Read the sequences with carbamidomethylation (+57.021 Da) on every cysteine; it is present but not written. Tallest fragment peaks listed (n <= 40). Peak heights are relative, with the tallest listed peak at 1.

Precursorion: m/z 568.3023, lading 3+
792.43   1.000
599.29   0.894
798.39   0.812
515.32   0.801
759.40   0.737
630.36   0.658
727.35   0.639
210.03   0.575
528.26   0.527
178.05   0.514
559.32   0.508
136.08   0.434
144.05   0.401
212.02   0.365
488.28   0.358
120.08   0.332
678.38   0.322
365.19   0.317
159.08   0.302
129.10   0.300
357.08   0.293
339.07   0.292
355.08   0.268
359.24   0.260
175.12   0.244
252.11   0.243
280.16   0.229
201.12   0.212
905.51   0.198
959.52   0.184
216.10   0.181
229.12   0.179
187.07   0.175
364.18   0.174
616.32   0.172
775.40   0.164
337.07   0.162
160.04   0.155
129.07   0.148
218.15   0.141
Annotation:
* 218.15 = y2
* 515.32 = y5
* 678.38 = y6
* 792.43 = y7
* 905.51 = y8
* 252.11 = b2
* 365.19 = b3
* 528.26 = b4
* 599.29 = b5
* 727.35 = b6
* 364.18 = b6(2+)
* 798.39 = b7
* 129.10 = y1-H2O
* 201.12 = y2-NH3
* 775.40 = y7-NH3
* 959.52 = y9-NH3
* 136.08 = Imm-Y
Rank 1: HNIYAQAINYPTVAK, 99%
Elemental formula: C78H119N21O22
Error: +0.7 ppm
Matched intensity: 50%
Protein match: 5-aminolevulinate synthase (NEMVEDRAFT_v1g90289, A7RQQ4)
Taxon: Nematostella vectensis
Stretches of unproven order: H1-N2, P11-V13, A14-K15

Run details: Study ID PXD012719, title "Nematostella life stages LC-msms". The analysed material came from Nematostella vectensis. Proteolysis was carried out with trypsin. MS instrument: Q Exactive. Fragment peaks have been charge-reduced to 1+ wherever their charge could be determined.